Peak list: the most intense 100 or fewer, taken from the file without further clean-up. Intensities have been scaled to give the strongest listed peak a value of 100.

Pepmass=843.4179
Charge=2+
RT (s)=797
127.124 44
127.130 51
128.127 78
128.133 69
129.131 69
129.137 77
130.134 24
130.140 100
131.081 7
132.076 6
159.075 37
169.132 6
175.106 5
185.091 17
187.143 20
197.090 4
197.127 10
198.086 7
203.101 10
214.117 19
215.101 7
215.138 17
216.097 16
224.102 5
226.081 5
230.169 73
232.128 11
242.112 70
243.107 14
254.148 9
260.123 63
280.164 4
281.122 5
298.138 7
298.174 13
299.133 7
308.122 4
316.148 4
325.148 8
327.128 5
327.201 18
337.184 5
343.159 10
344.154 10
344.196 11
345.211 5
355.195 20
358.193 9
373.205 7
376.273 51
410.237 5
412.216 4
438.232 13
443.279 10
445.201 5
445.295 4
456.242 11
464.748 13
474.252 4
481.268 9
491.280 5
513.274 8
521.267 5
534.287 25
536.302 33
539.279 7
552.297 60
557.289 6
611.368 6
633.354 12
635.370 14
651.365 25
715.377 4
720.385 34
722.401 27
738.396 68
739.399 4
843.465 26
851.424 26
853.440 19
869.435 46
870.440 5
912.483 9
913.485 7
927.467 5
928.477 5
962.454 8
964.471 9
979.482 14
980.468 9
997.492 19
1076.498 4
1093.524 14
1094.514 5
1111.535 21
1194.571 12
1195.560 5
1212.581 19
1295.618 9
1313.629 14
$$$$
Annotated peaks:
m/z 127.124: reporter
m/z 127.130: reporter
m/z 128.127: reporter
m/z 128.133: reporter
m/z 129.131: reporter
m/z 129.137: reporter
m/z 130.134: reporter
m/z 130.140: reporter
m/z 159.075: b2
m/z 175.106: internal-TT-CO
m/z 185.091: internal-TT-H2O
m/z 187.143: internal-TL-CO
m/z 197.127: internal-TL-H2O
m/z 198.086: internal-TN-H2O
m/z 203.101: internal-TT
m/z 215.138: internal-TL
m/z 216.097: internal-TN
m/z 230.169: cleaved tag
m/z 232.128: a3
m/z 242.112: b3-H2O
m/z 243.107: internal-NQ
m/z 260.123: b3
m/z 344.154: internal-TNQ
m/z 345.211: a4
m/z 355.195: b4-H2O
m/z 373.205: b4
m/z 376.273: y1
m/z 445.201: internal-TTNQ
m/z 456.242: b5-H2O
m/z 474.252: b5
m/z 536.302: y2
m/z 557.289: b6-H2O
m/z 635.370: y3
m/z 722.401: y4
m/z 851.424: y5-H2O
m/z 869.435: y5
m/z 870.440: y5 isotope
m/z 979.482: y6-H2O
m/z 980.468: y6-NH3
m/z 997.492: y6
m/z 1093.524: y7-H2O
m/z 1094.514: y7-NH3
m/z 1111.535: y7
m/z 1194.571: y8-H2O
m/z 1195.560: y8-NH3
m/z 1212.581: y8
m/z 1295.618: y9-H2O
m/z 1313.629: y9
Candidates:
  TGTLTTNQM(ox)SVC(cam)K(tmt) (confidence 0.99)
Modified residues: oxidation on M9, carbamidomethylation on C12 and a TMT 6/10/11-plex tag on K13 | Mass error: -6.8 ppm | Intensity explained: 69% | Bonds covered: 11 of 12 | Observed mass: 1684.821 Da | Order taken from the database: T1-G2

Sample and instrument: The proteins underwent trypsin digestion. How were the ions fragmented? By HCD.